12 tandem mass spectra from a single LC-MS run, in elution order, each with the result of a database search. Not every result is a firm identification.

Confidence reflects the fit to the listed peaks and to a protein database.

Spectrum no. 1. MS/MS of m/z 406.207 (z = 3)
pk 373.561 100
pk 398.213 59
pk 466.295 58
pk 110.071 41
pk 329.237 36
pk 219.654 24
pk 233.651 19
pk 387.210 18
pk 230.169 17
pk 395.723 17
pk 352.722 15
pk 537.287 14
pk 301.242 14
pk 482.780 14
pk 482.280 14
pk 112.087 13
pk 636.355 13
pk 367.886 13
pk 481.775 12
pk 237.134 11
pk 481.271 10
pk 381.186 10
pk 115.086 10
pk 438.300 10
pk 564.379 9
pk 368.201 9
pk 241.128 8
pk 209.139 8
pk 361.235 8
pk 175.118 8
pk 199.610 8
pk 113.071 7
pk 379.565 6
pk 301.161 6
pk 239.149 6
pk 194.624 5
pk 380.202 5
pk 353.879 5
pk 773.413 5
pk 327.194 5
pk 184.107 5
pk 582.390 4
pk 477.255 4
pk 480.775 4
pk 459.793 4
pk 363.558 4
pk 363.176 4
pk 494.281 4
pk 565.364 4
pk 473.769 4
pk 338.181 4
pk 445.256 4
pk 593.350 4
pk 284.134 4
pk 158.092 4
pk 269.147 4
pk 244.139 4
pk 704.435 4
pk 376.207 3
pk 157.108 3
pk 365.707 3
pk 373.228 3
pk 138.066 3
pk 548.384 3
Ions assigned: 110.071 is imm(H), 112.087 is imm(R-NH3), 157.108 is y1-H2O, 158.092 is y1-NH3, 175.118 is y1, 199.610 is b3^2, 269.147 is b4-NH3^2, 327.194 is b5^2, 380.202 is b3-H2O, 381.186 is b3-NH3, 398.213 is b3, 537.287 is b4-NH3, 636.355 is b5-NH3
Putative IDs:
#1 (+42.01)-QRARVT(+79.97)HAR (leaning)
Neutral mass: 1215.599 Da

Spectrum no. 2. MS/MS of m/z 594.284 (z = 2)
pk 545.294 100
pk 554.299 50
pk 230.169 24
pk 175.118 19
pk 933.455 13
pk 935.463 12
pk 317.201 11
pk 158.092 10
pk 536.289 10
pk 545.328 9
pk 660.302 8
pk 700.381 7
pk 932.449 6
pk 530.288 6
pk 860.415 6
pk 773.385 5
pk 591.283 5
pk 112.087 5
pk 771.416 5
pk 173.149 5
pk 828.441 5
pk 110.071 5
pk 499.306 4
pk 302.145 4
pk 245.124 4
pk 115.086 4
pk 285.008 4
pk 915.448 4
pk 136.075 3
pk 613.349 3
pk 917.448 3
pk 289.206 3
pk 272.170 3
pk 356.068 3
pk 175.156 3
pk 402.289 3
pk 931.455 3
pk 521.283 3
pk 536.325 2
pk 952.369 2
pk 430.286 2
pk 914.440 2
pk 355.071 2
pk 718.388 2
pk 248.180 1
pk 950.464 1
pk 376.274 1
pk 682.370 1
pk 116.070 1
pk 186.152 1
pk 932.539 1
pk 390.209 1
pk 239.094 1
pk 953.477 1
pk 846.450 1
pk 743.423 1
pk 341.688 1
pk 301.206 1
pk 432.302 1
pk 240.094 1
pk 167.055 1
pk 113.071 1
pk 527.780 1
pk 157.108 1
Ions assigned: 112.087 is imm(R-NH3), 157.108 is y1-H2O, 158.092 is y1-NH3, 175.118 is y1, 230.169 is tag ion, 245.124 is y2-NH3, 289.206 is a1, 302.145 is y3-NH3, 317.201 is b1, 390.209 is y4, 402.289 is a2, 430.286 is b2, 499.306 is b3-H3PO4, 545.294 is prec-H3PO4^2, 591.283 is y7, 613.349 is b5-H3PO4, 660.302 is y8-H3PO4, 700.381 is b6-H3PO4, 771.416 is b7-H3PO4, 773.385 is y9-H3PO4, 828.441 is b8-H3PO4
Putative IDs:
#1 (+229.16)-SLS(+79.97)GGSAGSR (confident)
Bond coverage: 5 of 9
Organism: Chlamydomonas reinhardtii
Neutral mass: 1186.553 Da

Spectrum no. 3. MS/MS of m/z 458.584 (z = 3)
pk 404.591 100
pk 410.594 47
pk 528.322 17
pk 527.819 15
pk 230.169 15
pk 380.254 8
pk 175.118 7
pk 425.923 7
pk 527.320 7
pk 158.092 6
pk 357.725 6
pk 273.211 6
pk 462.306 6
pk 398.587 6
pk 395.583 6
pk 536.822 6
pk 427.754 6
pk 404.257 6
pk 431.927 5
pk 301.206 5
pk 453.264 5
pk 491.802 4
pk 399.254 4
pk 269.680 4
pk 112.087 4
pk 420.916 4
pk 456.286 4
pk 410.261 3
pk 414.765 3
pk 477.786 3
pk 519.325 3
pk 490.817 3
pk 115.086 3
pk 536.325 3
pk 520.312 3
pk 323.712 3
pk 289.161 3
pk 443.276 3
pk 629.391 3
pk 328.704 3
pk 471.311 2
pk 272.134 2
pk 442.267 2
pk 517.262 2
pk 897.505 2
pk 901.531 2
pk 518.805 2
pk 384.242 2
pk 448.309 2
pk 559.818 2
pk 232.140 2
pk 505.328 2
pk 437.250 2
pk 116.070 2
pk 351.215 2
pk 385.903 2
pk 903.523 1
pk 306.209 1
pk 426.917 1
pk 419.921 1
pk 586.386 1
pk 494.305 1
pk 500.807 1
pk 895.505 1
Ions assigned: 112.087 is imm(R-NH3), 158.092 is y1-NH3, 175.118 is y1, 230.169 is tag ion, 232.140 is y2, 272.134 is y3-NH3, 273.211 is a1, 289.161 is y3, 301.206 is b1, 323.712 is y4^2, 380.254 is y5^2, 384.242 is b2-CH4SO, 414.765 is y6-H3PO4^2, 425.923 is prec-H3PO4^3, 437.250 is prec-CH4SO^3, 494.305 is b5-H3PO4^2, 517.262 is b3-H3PO4, 629.391 is y4-NH3
Putative IDs:
#1 (+229.16)-AM(+15.99)S(+79.97)IK(+229.16)GGR (fairly confident)
Bond coverage: 6 of 7
Organism: Chlamydomonas reinhardtii
Neutral mass: 1372.730 Da

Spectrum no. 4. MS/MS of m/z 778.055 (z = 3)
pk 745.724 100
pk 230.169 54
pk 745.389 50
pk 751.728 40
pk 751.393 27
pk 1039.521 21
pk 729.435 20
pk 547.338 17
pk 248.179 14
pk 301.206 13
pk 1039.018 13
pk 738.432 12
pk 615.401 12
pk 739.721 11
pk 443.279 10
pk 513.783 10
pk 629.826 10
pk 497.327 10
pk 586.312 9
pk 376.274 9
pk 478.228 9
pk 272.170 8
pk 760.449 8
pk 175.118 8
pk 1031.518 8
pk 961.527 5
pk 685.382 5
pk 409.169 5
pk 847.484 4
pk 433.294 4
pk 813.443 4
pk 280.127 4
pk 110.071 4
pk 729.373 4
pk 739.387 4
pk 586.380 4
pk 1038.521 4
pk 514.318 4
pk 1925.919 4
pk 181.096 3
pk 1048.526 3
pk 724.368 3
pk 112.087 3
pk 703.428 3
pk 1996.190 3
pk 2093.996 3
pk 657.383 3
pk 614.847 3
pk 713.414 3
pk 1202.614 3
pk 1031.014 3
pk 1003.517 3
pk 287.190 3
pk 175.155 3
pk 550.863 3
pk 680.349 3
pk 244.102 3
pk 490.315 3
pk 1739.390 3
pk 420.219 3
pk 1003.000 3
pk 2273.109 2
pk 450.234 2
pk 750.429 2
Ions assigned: 112.087 is imm(R-NH3), 230.169 is tag ion, 287.190 is b1, 376.274 is y1, 433.294 is y2, 490.315 is y3, 513.783 is b10^2, 547.338 is y4, 586.312 is b6, 629.826 is b12-H3PO4^2, 657.383 is a7, 685.382 is b7, 703.428 is y6, 745.389 is prec-H3PO4^3, 745.724 is prec-H3PO4^3 M+1, 760.449 is y7, 813.443 is b8, 847.484 is y8
Putative IDs:
#1 (+229.16)-GGGAGGVQGRYS(+79.97)ESGGVGGGK(+229.16) (fairly confident)
Bond coverage: 12 of 20
Organism: Chlamydomonas reinhardtii
Neutral mass: 2331.143 Da

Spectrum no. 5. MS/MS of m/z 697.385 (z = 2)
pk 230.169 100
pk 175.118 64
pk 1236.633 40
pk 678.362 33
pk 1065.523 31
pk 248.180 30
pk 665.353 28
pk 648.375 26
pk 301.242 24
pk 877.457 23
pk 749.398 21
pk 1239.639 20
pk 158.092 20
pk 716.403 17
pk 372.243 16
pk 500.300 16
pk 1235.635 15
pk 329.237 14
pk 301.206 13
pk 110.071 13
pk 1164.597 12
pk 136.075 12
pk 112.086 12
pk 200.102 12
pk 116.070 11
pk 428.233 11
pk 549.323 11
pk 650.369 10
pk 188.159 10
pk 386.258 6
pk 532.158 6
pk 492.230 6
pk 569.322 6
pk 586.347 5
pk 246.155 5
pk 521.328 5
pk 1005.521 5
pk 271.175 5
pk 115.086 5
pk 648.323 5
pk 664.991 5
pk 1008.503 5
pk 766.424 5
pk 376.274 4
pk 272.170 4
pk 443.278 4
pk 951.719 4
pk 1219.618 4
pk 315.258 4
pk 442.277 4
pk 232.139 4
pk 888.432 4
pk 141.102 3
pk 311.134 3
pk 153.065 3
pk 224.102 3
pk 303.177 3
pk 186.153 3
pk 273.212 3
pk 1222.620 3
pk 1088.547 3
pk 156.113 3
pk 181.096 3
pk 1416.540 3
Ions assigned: 112.086 is imm(R-NH3), 136.075 is imm(Y), 158.092 is y1-NH3, 175.118 is y1, 230.169 is tag ion, 271.175 is y2-NH3, 301.242 is a1, 329.237 is b1, 386.258 is b2, 521.328 is a3, 549.323 is b3, 650.369 is a4, 678.362 is b4, 716.403 is y6, 749.398 is b5, 877.457 is b6, 1005.521 is b7, 1008.503 is y8, 1065.523 is y9, 1088.547 is b8-H2O
Putative IDs:
#1 (+229.16)-VGYEAQQTLR (confident)
Bond coverage: 8 of 9
Organism: Chlamydomonas reinhardtii
Neutral mass: 1392.755 Da

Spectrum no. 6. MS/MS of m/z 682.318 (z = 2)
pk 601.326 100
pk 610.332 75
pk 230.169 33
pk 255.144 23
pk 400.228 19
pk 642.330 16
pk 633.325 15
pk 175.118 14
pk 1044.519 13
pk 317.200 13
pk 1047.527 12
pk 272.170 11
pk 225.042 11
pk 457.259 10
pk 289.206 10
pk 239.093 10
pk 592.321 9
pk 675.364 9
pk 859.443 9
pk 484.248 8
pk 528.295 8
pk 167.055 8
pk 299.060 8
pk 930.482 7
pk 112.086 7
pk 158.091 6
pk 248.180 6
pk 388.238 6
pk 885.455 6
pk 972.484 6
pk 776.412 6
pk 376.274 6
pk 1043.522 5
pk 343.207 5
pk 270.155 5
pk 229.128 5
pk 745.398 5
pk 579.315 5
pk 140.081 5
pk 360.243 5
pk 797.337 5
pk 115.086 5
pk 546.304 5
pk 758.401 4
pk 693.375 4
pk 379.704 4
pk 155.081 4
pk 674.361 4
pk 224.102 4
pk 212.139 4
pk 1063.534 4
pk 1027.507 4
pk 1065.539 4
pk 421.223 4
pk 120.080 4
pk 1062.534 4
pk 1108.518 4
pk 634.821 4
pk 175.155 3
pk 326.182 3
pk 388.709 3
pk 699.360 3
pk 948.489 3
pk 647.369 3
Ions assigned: 112.086 is imm(R-NH3), 120.080 is imm(F), 158.091 is y1-NH3, 175.118 is y1, 230.169 is tag ion, 255.144 is y2-NH3, 272.170 is y2, 289.206 is a1, 317.200 is b1, 326.182 is y3-NH3, 343.207 is y3, 360.243 is a2, 388.238 is b2, 457.259 is b3-H2O, 528.295 is b4-H2O, 546.304 is b4, 633.325 is prec-H3PO4^2, 675.364 is b5-H2O, 693.375 is b5, 776.412 is b6-H3PO4
Putative IDs:
#1 (+229.16)-SASAFT(+79.97)M(+15.99)APR (tentative)
#2 (+229.16)-SAS(+79.97)AFTM(+15.99)APR (tentative)
Localization is not certain.
Organism: Chlamydomonas reinhardtii
Neutral mass: 1362.621 Da

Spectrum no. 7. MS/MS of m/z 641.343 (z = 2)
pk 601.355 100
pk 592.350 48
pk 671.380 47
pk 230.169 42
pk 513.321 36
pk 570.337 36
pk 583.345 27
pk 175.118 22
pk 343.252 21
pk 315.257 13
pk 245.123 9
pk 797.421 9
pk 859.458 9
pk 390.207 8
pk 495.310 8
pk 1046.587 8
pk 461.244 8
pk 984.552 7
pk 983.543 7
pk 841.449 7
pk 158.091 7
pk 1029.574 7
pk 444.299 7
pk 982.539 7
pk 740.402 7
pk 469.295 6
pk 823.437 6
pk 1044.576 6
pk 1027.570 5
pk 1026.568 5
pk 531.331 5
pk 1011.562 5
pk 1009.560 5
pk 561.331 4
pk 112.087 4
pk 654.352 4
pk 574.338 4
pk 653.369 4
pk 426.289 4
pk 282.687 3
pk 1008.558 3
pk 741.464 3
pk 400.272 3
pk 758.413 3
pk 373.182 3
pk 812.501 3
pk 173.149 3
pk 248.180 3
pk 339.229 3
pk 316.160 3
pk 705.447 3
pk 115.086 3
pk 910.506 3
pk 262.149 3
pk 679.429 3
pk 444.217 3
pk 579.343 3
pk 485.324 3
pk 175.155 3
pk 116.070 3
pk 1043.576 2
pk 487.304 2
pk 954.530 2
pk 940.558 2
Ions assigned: 112.087 is imm(R-NH3), 158.091 is y1-NH3, 175.118 is y1, 230.169 is tag ion, 245.123 is y2-NH3, 262.149 is y2, 315.257 is a1, 316.160 is y3-NH3, 343.252 is b1, 373.182 is y4-NH3, 390.207 is y4, 426.289 is b2-H2O, 444.217 is y5-NH3, 444.299 is b2, 461.244 is y5, 513.321 is b3-H3PO4, 592.350 is prec-H3PO4^2, 653.369 is y7-H2O, 654.352 is y7-NH3, 671.380 is y7, 740.402 is y8-H3PO4, 841.449 is y9-H3PO4
Putative IDs:
#1 (+229.16)-LTS(+79.97)PLAGASR (confident)
Bond coverage: 7 of 9
Organism: Chlamydomonas reinhardtii
Neutral mass: 1280.671 Da

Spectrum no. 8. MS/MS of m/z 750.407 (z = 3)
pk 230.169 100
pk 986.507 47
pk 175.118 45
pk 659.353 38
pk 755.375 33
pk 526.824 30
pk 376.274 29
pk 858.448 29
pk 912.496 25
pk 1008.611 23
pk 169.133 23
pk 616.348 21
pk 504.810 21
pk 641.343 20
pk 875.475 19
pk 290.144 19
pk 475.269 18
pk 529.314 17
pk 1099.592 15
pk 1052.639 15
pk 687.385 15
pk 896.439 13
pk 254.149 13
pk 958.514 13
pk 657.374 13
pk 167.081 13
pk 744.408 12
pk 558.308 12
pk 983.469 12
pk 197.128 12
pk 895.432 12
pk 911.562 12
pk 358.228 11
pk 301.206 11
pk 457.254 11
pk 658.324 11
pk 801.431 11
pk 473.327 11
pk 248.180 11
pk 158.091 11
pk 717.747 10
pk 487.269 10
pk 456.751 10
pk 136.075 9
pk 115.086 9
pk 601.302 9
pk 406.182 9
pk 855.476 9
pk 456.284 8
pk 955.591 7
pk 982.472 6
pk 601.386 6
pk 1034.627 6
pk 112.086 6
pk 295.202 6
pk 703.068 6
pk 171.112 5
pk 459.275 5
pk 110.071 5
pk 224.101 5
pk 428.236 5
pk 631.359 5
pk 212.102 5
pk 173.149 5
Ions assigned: 112.086 is imm(R-NH3), 230.169 is tag ion, 295.202 is y3^2, 376.274 is y1, 526.824 is y8-H3PO4^2, 529.314 is b3, 616.348 is b4, 687.385 is b5, 717.747 is prec-H3PO4^3, 744.408 is b6, 801.431 is b7, 858.448 is b8, 955.591 is y7-H3PO4, 958.514 is a9, 986.507 is b9, 1052.639 is y8-H3PO4, 1099.592 is b10
Putative IDs:
#1 (+229.16)-GLESAGGGQLPPVTS(+79.97)GRK(+229.16) (leaning)
#2 (+229.16)-GLESAGGGQLPPVT(+79.97)SGRK(+229.16) (doubtful)
Localization is not certain.
Organism: Chlamydomonas reinhardtii
Neutral mass: 2248.199 Da

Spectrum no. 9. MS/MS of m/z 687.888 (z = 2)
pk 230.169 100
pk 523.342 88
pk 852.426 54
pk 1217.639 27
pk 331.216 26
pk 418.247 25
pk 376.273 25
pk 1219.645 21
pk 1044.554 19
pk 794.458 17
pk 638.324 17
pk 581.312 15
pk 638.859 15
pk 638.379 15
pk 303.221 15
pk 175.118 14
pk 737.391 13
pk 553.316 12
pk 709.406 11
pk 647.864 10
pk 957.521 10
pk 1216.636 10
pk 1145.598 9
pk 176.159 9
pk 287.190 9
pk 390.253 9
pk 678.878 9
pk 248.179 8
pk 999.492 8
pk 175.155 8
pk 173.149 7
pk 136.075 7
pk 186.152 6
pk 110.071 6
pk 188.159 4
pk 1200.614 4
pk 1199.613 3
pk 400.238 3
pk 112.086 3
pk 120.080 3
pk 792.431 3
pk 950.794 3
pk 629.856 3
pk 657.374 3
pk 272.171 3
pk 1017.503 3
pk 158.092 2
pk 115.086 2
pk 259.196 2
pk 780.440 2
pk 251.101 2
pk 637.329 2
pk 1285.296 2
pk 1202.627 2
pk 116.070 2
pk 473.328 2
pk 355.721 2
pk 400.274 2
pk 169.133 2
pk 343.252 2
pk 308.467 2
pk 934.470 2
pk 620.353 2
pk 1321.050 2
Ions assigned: 120.080 is imm(F), 136.075 is imm(Y), 230.169 is tag ion, 251.101 is int(SY), 303.221 is a1, 331.216 is b1, 376.273 is y1, 390.253 is a2, 400.238 is b2-H2O, 418.247 is b2, 523.342 is y2, 553.316 is a3, 581.312 is b3, 620.353 is y3-H2O, 678.878 is prec-H2O^2, 709.406 is a5, 737.391 is b5, 794.458 is y5, 852.426 is b6, 957.521 is y6, 999.492 is b7, 1044.554 is y7
Putative IDs:
#1 (+229.16)-TSYGVDFK(+229.16) (confident)
Bond coverage: 6 of 7
Organism: Chlamydomonas reinhardtii
Neutral mass: 1373.761 Da

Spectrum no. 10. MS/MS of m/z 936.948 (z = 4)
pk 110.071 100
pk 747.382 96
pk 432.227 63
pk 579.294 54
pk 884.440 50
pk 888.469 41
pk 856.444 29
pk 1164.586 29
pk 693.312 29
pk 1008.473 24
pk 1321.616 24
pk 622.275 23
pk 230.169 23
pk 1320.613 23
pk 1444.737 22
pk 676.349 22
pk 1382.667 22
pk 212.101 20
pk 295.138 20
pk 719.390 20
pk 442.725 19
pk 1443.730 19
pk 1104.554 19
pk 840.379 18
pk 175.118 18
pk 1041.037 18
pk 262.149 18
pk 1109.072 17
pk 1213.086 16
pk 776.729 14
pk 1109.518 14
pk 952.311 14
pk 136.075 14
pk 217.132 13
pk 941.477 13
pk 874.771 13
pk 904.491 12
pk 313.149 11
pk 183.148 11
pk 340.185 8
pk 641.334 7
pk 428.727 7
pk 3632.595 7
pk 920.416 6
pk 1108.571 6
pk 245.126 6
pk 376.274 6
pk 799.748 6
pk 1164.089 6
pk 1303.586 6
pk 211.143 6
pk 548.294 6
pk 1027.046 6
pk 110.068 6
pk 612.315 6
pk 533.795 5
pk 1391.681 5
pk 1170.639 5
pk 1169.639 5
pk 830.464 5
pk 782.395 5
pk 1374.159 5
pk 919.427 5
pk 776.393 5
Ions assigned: 110.071 is imm(H), 136.075 is imm(Y), 175.118 is y1, 183.148 is int(PI-CO), 211.143 is int(PI), 212.101 is int(PN), 230.169 is tag ion, 245.126 is y2-NH3, 262.149 is y2, 295.138 is int(PNT-H2O), 313.149 is int(PNT), 340.185 is int(PIE), 432.227 is b2, 442.725 is b6^2, 579.294 is b3, 612.315 is b9^2, 622.275 is y6, 676.349 is b4, 693.312 is y7, 719.390 is a5, 747.382 is b5, 840.379 is y8, 856.444 is a6, 884.440 is b6, 919.427 is y9-H2O, 1008.473 is y10, 1041.037 is b18^2, 1109.518 is y11, 1164.089 is b20-H3PO4^2, 1213.086 is b20^2, 1303.586 is y13-NH3, 1320.613 is y13, 1321.616 is y13 M+1
Putative IDs:
#1 (+229.16)-SDFPAHPIEPRPPAPGGQYT(+79.97)PNTAPFAGSSESR (fairly confident)
Bond coverage: 15 of 32
Organism: Chlamydomonas reinhardtii
Neutral mass: 3743.763 Da

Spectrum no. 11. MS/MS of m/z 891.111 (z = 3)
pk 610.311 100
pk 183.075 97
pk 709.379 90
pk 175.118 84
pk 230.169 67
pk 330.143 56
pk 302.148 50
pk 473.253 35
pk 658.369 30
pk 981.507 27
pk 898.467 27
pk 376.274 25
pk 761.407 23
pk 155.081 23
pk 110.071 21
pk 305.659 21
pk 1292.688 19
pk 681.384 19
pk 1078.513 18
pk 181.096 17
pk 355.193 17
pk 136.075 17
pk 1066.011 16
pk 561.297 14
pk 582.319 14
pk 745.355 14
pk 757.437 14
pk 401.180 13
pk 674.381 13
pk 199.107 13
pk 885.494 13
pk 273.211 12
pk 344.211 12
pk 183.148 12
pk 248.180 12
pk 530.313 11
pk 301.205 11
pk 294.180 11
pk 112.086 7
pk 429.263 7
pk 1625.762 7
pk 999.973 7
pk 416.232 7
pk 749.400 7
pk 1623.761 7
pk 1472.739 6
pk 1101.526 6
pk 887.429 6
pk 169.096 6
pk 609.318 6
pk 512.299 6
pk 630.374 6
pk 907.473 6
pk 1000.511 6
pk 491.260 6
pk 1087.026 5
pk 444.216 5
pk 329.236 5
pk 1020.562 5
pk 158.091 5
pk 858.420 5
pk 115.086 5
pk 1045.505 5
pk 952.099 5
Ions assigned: 110.071 is imm(H), 112.086 is imm(R-NH3), 158.091 is y1-NH3, 175.118 is y1, 181.096 is int(PT-H2O), 199.107 is int(PT), 230.169 is tag ion, 305.659 is b3^2, 344.211 is b1, 355.193 is b4^2, 473.253 is b2, 561.297 is y5, 582.319 is a3, 609.318 is b9-H3PO4^2, 610.311 is b3, 674.381 is y6, 681.384 is a4, 709.379 is b4, 761.407 is y7, 887.429 is b13^2, 898.467 is y8, 907.473 is b6, 981.507 is y9-CH4SO, 1020.562 is b7, 1045.505 is y9, 1292.688 is y12-CH4SO
Putative IDs:
#1 (+229.16)-NEHVPTLQS(+79.97)PTLM(+15.99)HSLGTLDR (fairly confident)
#2 (+229.16)-NEHVPTLQSPT(+79.97)LM(+15.99)HSLGTLDR (doubtful)
Localization is not certain.
Bond coverage: 12 of 20
Neutral mass: 2670.311 Da

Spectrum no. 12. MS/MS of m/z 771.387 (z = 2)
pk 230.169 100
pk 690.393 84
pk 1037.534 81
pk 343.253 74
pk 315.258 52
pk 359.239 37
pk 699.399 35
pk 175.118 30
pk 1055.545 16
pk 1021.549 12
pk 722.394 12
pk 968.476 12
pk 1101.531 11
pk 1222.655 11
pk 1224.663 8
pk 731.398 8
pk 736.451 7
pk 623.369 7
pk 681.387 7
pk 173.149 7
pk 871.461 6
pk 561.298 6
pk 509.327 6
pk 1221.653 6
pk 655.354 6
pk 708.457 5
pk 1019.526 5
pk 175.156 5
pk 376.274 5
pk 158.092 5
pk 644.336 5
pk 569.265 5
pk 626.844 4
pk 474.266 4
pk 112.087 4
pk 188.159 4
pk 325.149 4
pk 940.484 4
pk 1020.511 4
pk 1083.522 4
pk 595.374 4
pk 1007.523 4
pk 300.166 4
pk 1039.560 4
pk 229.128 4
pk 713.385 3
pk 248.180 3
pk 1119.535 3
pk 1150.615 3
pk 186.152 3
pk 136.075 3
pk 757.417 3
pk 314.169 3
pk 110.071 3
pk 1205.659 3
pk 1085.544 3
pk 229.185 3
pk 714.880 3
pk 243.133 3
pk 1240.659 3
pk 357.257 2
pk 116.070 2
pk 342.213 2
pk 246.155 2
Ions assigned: 112.087 is imm(R-NH3), 158.092 is y1-NH3, 175.118 is y1, 229.128 is y2-NH3, 230.169 is tag ion, 246.155 is y2, 315.258 is a1, 342.213 is y3-NH3, 343.253 is b1, 359.239 is y3, 474.266 is y4, 509.327 is b3-H3PO4, 561.298 is y5, 623.369 is b4-H3PO4, 644.336 is y6-CH4SO, 722.394 is prec-H3PO4^2, 736.451 is b5-H3PO4, 757.417 is y7-CH4SO, 871.461 is y8-CH4SO, 1085.544 is b8-H3PO4, 1101.531 is y10-H3PO4
Putative IDs:
#1 (+229.16)-LPS(+79.97)NLM(+15.99)SDLAR (confident)
Bond coverage: 6 of 10
Organism: Chlamydomonas reinhardtii
Neutral mass: 1540.759 Da

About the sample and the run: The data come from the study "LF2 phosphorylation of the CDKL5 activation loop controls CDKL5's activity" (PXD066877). Origin (species): Chlamydomonas reinhardtii. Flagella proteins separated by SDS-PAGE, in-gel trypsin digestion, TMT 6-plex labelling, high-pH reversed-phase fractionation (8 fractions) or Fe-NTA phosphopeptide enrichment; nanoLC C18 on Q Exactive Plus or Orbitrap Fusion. Recorded for this sample: method: TMT 6-plex, Q Exactive Plus. Cleaved with trypsin. Ion dissociation was performed by HCD.